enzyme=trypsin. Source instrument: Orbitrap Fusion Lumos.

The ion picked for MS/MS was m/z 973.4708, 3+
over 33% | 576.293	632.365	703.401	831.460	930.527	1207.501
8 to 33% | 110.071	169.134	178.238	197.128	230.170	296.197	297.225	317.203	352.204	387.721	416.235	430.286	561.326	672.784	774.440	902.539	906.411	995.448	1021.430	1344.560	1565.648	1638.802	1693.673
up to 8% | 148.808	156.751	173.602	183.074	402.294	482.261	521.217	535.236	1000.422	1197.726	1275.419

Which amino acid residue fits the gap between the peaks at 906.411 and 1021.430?
That is a gap of 115.019, so it matches aspartate (D) (residue mass 115.027).

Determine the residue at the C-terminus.
Arginine, i.e. R.

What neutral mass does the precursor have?
In daltons, 2917.391, from (m/z − 1.00728) × 3.

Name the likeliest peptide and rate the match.
[TMT6plex]-SIMAAAGVPVVEGYHGEDQSDQC[Carbamidomethyl]LR [very strong]

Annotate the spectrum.
Imm-H (110.071) | internal-VP-CO (169.134) | internal-VP (197.128) | tag ion (230.170) | internal-VPV (296.197) | b1 (317.203) | a2 (402.294) | b2 (430.286) | internal-PVVEG (482.261) | b3 (561.326) | y4 (576.293) | b4 (632.365) | y11^2 (672.784) | b5 (703.401) | b6 (774.440) | b7 (831.460) | a8 (902.539) | y7 (906.411) | b8 (930.527) | y8 (1021.430) | y10 (1207.501) | y11 (1344.560) | y14 (1693.673)

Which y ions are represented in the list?
y4, y7, y8, y10, y11 and y14.